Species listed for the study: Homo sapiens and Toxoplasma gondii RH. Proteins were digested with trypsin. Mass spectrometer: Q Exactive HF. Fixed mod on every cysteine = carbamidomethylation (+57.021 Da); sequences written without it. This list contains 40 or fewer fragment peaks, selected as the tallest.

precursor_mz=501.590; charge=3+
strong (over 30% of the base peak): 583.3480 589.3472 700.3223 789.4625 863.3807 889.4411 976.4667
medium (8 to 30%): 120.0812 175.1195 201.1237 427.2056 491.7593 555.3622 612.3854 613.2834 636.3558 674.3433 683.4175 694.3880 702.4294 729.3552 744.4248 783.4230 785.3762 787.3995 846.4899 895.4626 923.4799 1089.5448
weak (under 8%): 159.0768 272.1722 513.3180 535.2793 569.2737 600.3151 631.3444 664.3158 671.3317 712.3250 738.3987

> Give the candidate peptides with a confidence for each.
TGASPLLYSWHDR
P(correct): 0.90

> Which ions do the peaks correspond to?
y1 = 175.1195 | y3 = 427.2056 | y4 = 613.2834 | y5 = 700.3223 | y6 = 863.3807 | y7 = 976.4667 | y8 = 1089.5448 | b2 = 159.0768